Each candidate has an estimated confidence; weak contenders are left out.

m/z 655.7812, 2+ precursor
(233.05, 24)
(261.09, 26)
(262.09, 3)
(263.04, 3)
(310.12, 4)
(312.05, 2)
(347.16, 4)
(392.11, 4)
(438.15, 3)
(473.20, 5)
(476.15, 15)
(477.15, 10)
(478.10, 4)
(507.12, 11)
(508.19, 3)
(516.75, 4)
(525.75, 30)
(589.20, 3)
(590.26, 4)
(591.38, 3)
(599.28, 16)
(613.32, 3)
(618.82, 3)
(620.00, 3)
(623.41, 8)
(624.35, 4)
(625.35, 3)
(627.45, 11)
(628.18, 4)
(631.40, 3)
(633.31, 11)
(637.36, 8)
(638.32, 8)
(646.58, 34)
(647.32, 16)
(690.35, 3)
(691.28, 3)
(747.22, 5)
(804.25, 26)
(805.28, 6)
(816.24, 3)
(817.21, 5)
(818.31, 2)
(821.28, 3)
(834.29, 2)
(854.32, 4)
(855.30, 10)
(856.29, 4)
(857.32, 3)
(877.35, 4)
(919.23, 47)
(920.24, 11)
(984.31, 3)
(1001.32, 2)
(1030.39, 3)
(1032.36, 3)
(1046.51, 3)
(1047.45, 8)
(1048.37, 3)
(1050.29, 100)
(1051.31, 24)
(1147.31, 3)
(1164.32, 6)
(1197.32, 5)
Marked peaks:
m/z 310.12: y2 +YK
m/z 473.20: y3 +Y
m/z 633.31: y4 +C[+57.0215]
m/z 747.22: y5 +N
m/z 804.25: y6 +G
m/z 919.23: y7 +D
m/z 1050.29: y8 +M
m/z 525.75: y8^2
m/z 1197.32: y9 +F
m/z 599.28: y9^2
m/z 261.09: b2 +LF
m/z 392.11: b3 +M
m/z 507.12: b4 +D
m/z 1001.32: b8
m/z 1164.32: b9 +Y
m/z 1032.36: y8-18
m/z 821.28: b7-17
m/z 984.31: b8-17
m/z 1147.31: b9-17
m/z 233.05: a2
m/z 646.58: precursor-18^2
m/z 508.19: b4+i
m/z 805.28: y6+i
m/z 920.24: y7+i
m/z 1051.31: y8+i
Possible peptides:
#1 LFMDGNC[+57.0215]YYK (almost certain, 99%)
Formula: C59H83N13O17S2 | Monoisotopic mass: 1309.5471 Da | Error: +0.5 ppm | Backbone bonds with an ion: 9 of 9 | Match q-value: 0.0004

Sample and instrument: Sample details: run type: standard; material: synthetic tryptic peptide pool. Spectra were acquired by CID fragmentation; the instrument was Orbitrap Fusion ETD. The fragment scans are low resolution (about ±0.5 m/z). Origin: chemical peptide synthesis.